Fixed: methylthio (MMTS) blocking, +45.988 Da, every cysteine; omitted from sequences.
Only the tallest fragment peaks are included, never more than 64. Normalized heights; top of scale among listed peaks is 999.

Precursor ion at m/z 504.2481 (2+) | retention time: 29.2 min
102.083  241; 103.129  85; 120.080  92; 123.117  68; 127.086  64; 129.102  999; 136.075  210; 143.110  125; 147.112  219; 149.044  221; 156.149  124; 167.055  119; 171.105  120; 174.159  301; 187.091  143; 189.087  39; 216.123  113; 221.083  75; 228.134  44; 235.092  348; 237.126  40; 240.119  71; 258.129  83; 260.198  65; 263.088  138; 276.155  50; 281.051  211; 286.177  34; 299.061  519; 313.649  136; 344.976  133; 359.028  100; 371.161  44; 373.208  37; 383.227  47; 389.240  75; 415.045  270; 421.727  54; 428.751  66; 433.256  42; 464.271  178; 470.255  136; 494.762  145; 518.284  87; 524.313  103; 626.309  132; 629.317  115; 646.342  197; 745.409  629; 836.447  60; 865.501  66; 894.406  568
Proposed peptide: LCVQELEK (0.99)
Molecular formula: C42H74N10O14S2 | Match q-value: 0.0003 | Source protein: Proteasome subunit beta type-4 (PRE1, P22141) | Position in protein: 163-170 | Taxon: Saccharomyces cerevisiae | Order not fixed by the main ion series: none
Annotated peaks: 129.102 [y1-H2O]; 745.409 [y6]; 894.406 [y7]; 235.092 [a2]; 147.112 [y1]; 646.342 [y5]; 263.088 [b2]; 629.317 [y5-NH3]; 518.284 [y4]; 389.240 [y3]; 276.155 [y2]; 373.208 [y6^2]

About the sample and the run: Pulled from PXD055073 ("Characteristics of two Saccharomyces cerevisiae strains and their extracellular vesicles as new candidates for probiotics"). The sample was sourced from Saccharomyces cerevisiae. Sample conditions: material: extracellular vesicles. Proteolysis: trypsin. For these measurements the instrument was Q Exactive.